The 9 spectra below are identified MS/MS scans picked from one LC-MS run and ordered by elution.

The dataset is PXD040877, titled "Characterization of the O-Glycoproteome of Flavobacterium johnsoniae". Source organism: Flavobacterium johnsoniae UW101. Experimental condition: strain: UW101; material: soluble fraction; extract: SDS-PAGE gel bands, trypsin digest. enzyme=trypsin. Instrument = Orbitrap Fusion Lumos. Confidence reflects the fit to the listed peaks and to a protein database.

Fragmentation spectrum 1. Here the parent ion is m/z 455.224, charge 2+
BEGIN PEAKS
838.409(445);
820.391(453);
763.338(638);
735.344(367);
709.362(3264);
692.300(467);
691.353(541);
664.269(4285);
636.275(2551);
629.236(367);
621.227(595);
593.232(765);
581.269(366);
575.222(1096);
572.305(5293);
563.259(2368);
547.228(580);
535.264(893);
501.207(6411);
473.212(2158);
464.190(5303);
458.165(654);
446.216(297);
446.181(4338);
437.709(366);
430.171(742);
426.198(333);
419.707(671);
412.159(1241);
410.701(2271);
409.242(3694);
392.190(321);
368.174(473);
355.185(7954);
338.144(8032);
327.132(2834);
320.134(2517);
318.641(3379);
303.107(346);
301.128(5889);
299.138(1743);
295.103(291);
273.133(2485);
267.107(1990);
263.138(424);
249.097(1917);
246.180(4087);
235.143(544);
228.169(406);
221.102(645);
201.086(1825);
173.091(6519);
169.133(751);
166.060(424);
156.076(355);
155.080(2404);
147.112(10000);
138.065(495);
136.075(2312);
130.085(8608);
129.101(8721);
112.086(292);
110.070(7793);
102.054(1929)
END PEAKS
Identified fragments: y1 (147.112), y2 (246.180), y3 (409.242), y4 (572.305), y5 (709.362), y5 2+ (355.185), y6 (838.409), y6 2+ (419.707), b2 (201.086), b3 (338.144), b4 (501.207), b5 (664.269), b6 (763.338), y1-H2O (129.101), y1-NH3 (130.085), y2-H2O (228.169), y6-H2O (820.391), y6-H2O 2+ (410.701), b3-H2O (320.134), a2 (173.091), a4 (473.212), a5 (636.275), a6 (735.344), parent-H2O 2+ (446.216), int. YV-CO (235.143), int. EH-H2O (249.097), int. YV (263.138), int. EH (267.107), int. HY-CO (273.133), int. YY-CO (299.138), int. HY (301.128), int. YY (327.132), int. EHY-H2O (412.159), int. YYV (426.198), int. EHY (430.171), int. HYY (464.190), int. HYYV (563.259), int. EHYY (593.232), imm(E) (102.054), imm(H) (110.070), imm(Y) (136.075)
Top hit: AEHYYVK
ID confidence: confident
Elemental formula: C43H60N10O12
Intensity explained: 87%
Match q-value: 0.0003
Source protein: tRNA uridine(34) hydroxylase (trhO, A5FLI0)
Position in protein: 385-391

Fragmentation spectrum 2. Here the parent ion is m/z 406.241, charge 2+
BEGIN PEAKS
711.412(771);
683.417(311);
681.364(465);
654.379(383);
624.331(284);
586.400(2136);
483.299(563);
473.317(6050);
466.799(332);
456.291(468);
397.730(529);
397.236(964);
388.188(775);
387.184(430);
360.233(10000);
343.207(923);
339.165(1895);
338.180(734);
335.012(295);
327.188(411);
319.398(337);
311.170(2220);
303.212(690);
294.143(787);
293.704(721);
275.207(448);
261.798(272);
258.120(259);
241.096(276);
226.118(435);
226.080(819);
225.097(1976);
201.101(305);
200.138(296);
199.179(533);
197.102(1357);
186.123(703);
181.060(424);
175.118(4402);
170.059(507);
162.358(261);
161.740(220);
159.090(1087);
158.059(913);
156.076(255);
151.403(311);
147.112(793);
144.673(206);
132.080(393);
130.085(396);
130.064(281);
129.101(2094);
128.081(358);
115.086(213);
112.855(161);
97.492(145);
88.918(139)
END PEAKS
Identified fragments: y1 (175.118), y2 (303.212), y3 (360.233), y4 (473.317), y5 (586.400), y5 2+ (293.704), b2 (226.080), b3 (339.165), y3-NH3 (343.207), y4-NH3 (456.291), y6-NH3 (683.417), a3 (311.170), parent-H2O 2+ (397.236), parent-NH3 2+ (397.730), int. GK (186.123)
Top hit: [Gln->pyro-Glu]-QNLLGKR
ID confidence: probable
Alternatives: [Gln->pyro-Glu]-QNLIGKR, unlikely
Elemental formula: C35H62N12O10
Intensity explained: 60%
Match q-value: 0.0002

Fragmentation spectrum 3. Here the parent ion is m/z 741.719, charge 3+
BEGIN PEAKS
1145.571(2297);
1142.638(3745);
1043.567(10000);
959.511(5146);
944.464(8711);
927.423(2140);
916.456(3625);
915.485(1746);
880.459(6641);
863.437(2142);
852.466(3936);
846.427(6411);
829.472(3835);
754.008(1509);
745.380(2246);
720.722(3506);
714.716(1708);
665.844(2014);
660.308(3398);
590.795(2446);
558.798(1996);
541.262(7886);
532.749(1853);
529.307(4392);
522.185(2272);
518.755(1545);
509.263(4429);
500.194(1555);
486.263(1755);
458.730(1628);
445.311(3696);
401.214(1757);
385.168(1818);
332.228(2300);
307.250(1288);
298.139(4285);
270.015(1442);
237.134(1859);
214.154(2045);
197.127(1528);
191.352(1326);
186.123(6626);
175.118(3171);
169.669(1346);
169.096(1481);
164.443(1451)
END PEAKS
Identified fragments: y3 (332.228), y4 (445.311), y8 (829.472), y10 (1043.567), y11 (1142.638), b5 (660.308), b8 (944.464), b9 2+ (541.262), b10 2+ (590.795), b8-CH4SO (880.459), b8-NH3 (927.423), b9-NH3 2+ (532.749), a2 (214.154), int. PAE (298.139), int. SPAE (385.168)
Top hit: QIM[Oxidation]RDNGIHVVDSPAEIGKK
ID confidence: probable
Elemental formula: C94H159N29O31S
Intensity explained: 45%
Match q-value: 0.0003
Source protein: Succinate--CoA ligase [ADP-forming] subunit alpha (sucD, A5FFV4)
Position in protein: 265-284

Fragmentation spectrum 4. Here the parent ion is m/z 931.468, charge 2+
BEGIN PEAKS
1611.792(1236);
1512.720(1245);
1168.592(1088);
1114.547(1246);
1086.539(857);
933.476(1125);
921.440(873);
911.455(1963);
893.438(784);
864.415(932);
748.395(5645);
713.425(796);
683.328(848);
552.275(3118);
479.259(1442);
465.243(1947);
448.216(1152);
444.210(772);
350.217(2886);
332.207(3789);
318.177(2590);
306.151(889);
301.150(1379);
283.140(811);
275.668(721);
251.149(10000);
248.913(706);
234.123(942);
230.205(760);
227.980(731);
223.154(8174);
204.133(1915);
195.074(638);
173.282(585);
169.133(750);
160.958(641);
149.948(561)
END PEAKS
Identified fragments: y2 (204.133), y3 (318.177), y4 (465.243), y5 (552.275), y7 (748.395), y8 (911.455), y10 (1168.592), y13 (1512.720), y14 (1611.792), b2 (251.149), b3 (350.217), b4 (479.259), b9 (1114.547), y3-NH3 (301.150), y4-NH3 (448.216), y8-H2O (893.438), b3-H2O (332.207), b8-H2O (933.476), a2 (223.154), int. VETN (444.210)
Top hit: HLVETNKEYPVSFNGK
ID confidence: confident
Elemental formula: C84H128N22O26
Intensity explained: 80%
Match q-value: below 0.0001
Source protein: Leucine--tRNA ligase (leuS, A5FMG2)
Position in protein: 889-904

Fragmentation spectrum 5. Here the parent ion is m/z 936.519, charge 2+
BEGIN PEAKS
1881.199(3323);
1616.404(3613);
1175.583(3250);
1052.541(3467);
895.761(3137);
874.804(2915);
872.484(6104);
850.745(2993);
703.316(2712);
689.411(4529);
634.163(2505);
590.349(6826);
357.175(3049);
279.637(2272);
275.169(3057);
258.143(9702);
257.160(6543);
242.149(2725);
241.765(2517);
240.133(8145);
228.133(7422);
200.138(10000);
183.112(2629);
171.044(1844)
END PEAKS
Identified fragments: y2 (275.169), y5 (590.349), y6 (689.411), b2 (228.133), b3 (357.175), y2-H2O (257.160), y2-NH3 (258.143), b9-H2O (1052.541), a2 (200.138), int. IQ (242.149)
Top hit: NLEKDDNKIIVTTIQK
ID confidence: probable
Elemental formula: C81H142N22O28
Intensity explained: 54%
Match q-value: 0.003
Source protein: Type I restriction enzyme endonuclease subunit (Fjoh_4396, A5FBL4)
Position in protein: 375-390

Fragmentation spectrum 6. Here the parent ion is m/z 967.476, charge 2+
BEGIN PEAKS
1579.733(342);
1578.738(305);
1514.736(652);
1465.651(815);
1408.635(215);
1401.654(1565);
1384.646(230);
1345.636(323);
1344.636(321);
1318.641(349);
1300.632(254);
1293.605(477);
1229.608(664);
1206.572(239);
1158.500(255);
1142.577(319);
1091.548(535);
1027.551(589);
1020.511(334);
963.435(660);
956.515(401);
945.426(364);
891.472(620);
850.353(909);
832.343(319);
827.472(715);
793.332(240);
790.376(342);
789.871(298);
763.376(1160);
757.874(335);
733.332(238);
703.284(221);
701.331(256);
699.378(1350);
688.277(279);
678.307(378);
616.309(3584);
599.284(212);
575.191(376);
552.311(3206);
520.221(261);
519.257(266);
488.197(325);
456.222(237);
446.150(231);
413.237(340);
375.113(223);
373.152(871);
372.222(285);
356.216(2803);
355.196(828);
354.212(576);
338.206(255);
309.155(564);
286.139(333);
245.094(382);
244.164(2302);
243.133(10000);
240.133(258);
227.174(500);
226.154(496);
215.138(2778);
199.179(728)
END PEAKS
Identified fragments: y2 (244.164), y3 (372.222), y4 (519.257), y5 (616.309), y6 (763.376), y7 (891.472), y8 (1020.511), y9 (1091.548), y10 (1206.572), y11 (1293.605), y12 (1408.635), y13 (1465.651), y13 2+ (733.332), y14 (1578.738), y14 2+ (789.871), b2 (243.133), b3 (356.216), b12 (1318.641), y2-H2O (226.154), y3-H2O (354.212), y3-NH3 (355.196), y5-CH4SO (552.311), y5-NH3 (599.284), y6-CH4SO (699.378), y7-CH4SO (827.472), y8-CH4SO (956.515), y9-CH4SO (1027.551), y10-CH4SO (1142.577), y11-CH4SO (1229.608), y12-CH4SO (1344.636), y13-CH4SO (1401.654), y13-CH4SO 2+ (701.331), y14-CH4SO (1514.736), y14-CH4SO 2+ (757.874), b3-H2O (338.206), b12-H2O (1300.632), a2 (215.138), int. IL-CO (199.179), int. IL (227.174), int. PM[Oxidation] (245.094), int. LGD (286.139), int. PM[Oxidation]Q (373.152), int. GDSD (375.113), int. EILG (413.237), int. FPM[Oxidation]Q (520.221), y14 2+ isotope (790.376), y12-CH4SO isotope (1345.636), y14 isotope (1579.733)
Top hit: LEILGDSDAEKFPM[Oxidation]QPK
ID confidence: confident
Elemental formula: C85H136N20O29S
Intensity explained: 89%
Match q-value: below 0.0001
Source protein: Asparagine--tRNA ligase (asnC, A5FME6)
Position in protein: 91-107

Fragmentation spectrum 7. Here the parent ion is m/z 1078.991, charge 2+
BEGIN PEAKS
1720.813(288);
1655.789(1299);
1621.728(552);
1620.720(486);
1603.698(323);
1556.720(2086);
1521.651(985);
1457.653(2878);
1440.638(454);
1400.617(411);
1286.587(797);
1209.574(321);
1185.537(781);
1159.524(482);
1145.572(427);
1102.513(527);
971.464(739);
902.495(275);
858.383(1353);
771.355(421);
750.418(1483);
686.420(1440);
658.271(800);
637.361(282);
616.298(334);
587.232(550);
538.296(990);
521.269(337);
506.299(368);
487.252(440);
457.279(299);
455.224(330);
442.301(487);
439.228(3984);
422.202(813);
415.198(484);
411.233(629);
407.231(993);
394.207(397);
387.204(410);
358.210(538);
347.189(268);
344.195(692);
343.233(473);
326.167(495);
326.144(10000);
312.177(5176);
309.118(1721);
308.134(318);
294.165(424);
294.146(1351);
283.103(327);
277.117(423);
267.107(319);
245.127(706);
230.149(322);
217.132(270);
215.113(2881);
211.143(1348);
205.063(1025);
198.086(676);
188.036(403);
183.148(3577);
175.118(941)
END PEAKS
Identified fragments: y2 (294.146), y3 (407.231), y4 (506.299), y6 (750.418), y10 (1209.574), b2 (205.063), b4 (415.198), y2-CH4SO (230.149), y2-NH3 (277.117), y3-CH4SO (343.233), y4-CH4SO (442.301), y6-CH4SO (686.420), y8-CH4SO (902.495), y10-CH4SO (1145.572), a4 (387.204)
Top hit: GM[Oxidation]PIFEEQNESEPFVIM[Oxidation]K
ID confidence: probable
Elemental formula: C95H145N21O32S2
Intensity explained: 15%
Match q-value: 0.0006
Source protein: Phenazine biosynthesis protein PhzF family (Fjoh_0855, A5FLM5)
Position in protein: 93-110

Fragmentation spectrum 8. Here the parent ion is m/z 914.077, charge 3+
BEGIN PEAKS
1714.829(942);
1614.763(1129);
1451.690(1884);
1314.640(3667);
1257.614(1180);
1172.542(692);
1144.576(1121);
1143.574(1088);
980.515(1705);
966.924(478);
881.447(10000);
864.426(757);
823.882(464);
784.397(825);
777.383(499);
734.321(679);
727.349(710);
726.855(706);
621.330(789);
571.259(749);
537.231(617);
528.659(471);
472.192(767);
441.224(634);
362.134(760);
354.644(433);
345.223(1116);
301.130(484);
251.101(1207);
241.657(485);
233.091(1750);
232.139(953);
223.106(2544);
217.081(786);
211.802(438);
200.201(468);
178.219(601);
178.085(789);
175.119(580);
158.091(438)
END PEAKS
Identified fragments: y1 (175.119), y2 (232.139), y3 (345.223), y5 (621.330), y6 (784.397), y7 (881.447), y7 2+ (441.224), y8 (980.515), y9 (1143.574), y10 (1257.614), y11 (1314.640), y12 (1451.690), y13 (1614.763), b2 (251.101), y1-NH3 (158.091), y7-NH3 (864.426), y20-NH3 2+ (1172.542), b2-H2O (233.091), b3-H2O (362.134), a2 (223.106), int. SE (217.081), int. YH (301.130), int. YHGN (472.192), int. PYFE (537.231), y9 isotope (1144.576)
Top hit: YSETDQM[Oxidation]GVVYHGNYVPYFEIGR
ID confidence: confident
Elemental formula: C124H174N30O39S
Intensity explained: 81%
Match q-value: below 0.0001
Source protein: Thioesterase superfamily protein (Fjoh_0004, A5FP27)
Position in protein: 12-34

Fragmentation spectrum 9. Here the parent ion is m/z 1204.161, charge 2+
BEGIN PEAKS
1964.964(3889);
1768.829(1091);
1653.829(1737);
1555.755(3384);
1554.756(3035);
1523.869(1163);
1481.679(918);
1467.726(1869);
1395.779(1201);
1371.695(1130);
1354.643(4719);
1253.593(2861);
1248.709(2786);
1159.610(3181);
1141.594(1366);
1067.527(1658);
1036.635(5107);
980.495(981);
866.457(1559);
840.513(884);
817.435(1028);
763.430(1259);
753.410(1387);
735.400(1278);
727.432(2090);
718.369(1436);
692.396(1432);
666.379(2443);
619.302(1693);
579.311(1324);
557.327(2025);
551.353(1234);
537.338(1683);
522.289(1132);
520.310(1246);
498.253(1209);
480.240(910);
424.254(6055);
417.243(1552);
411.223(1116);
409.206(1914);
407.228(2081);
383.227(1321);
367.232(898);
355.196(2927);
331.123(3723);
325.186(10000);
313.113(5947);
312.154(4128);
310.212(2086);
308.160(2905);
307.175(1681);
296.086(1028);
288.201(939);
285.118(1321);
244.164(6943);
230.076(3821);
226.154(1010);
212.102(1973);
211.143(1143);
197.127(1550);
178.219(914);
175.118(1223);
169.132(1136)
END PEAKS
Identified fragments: y2 (244.164), y5 (557.327), y7 (727.432), y8 (840.513), y10 (1036.635), y12 (1248.709), y13 (1395.779), y14 (1523.869), b2 (212.102), b3 (325.186), b4 (424.254), b5 (537.338), b6 (666.379), b7 (753.410), b10 (1159.610), b12 (1371.695), y2-H2O (226.154), y3-H2O (355.196), b3-H2O (307.175), b3-NH3 (308.160), b4-NH3 (407.228), b5-NH3 (520.310), b7-H2O (735.400), b10-H2O (1141.594), int. PV-CO (169.132), int. PV (197.127), int. PI (211.143), int. PIV (310.212), int. DPV (312.154), int. PVIG (367.232), int. PDPV (409.206), int. AIEP (411.223), int. PDPVI (522.289), int. PVIGIA (551.353), int. PDPVIG (579.311)
Top hit: NPIVLESMKFPDPVIGIAIEPK
ID confidence: confident
Elemental formula: C112H183N25O31S
Intensity explained: 58%
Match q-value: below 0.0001
Source protein: Elongation factor G (fusA, A5FMY3)
Position in protein: 413-434
Another precursor seems to contribute: DNTIPVDVSITGESYVVSDEIR/2 at m/z 1204.59, with y1 (175.118), b2 (230.076), y2 (288.201), b3 (331.123), y3 (417.243), y5 (619.302), y6 (718.369), y7 (817.435), y8 (980.495), y9 (1067.527), y11 (1253.593), y12 (1354.643), y13 (1467.726), y14 (1554.756), y15 (1653.829), y18 (1964.964)